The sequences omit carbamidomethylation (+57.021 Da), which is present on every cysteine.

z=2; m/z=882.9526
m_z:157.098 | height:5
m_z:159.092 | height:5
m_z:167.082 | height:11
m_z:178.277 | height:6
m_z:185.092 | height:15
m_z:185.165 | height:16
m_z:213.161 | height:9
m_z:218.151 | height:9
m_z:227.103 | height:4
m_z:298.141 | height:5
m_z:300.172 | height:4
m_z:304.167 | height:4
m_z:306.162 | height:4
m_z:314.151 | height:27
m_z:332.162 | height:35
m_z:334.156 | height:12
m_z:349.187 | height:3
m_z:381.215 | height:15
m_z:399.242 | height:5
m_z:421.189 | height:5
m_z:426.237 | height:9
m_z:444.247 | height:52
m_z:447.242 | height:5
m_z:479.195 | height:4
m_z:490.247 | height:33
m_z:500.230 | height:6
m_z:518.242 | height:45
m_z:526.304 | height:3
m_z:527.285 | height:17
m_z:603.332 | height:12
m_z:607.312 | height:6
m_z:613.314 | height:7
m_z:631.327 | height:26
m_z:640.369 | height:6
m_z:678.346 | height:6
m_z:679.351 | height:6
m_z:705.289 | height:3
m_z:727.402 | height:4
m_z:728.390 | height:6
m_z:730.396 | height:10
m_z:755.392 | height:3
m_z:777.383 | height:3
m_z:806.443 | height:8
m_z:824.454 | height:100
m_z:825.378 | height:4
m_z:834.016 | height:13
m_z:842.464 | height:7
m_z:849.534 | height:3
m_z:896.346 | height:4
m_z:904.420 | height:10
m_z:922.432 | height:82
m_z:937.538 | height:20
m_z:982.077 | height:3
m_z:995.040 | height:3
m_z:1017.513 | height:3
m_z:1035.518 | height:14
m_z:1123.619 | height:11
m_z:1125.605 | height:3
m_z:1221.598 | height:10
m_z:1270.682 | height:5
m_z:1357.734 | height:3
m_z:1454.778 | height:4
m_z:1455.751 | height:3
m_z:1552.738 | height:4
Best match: VLPSFWIPSLT[+79.9663]PEAK (98%)
Mods: phosphorylation on T11; Formula: C82H126N17O24P; Error: +0.4 ppm; Intensity explained: 79%; Cleavages seen: 7 of 14; Precursor neutral mass: 1763.891 Da; Residues whose order the peaks leave open: V1-L2, P3-F5, S9-T11, P12-E13, A14-K15
Identified fragments:
y2	218.151
y4	444.247
y7	825.378
y8	922.432
y9	1035.518
y10	1221.598
y13	1552.738
b2	213.161
b6	730.396
y4-H2O	426.237
y5-H3PO4	527.285
y6-H3PO4	640.369
y7-H3PO4	727.402
y8-H3PO4	824.454
y8-H2O	904.420
y9-H3PO4	937.538
y9-H2O	1017.513
y10-H3PO4	1123.619
y11-H3PO4	1270.682
y13-H3PO4	1454.778
b5-H2O	526.304
a2	185.165
internal PS-CO	157.098
internal PS-H2O	167.082
internal PS	185.092
internal PE	227.103
internal PEA	298.141
internal WI	300.172
internal FW-CO	306.162
internal PSF-H2O	314.151
internal PSF	332.162
internal FW	334.156
internal SFW	421.189
internal FWI	447.242
internal PSLT[+79.9663]	479.195
internal PSFW	518.242
internal PSFWI	631.327
internal PSLT[+79.9663]PE	705.289
internal PSFWIP	728.390
imm. W	159.092

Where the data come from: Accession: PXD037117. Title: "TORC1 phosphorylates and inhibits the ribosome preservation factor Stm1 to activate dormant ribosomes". The study's record names Saccharomyces cerevisiae and Homo sapiens. The sample: extract: phosphopeptides (Fe(III)-IMAC enrichment). The measurements were made on Orbitrap Fusion Lumos.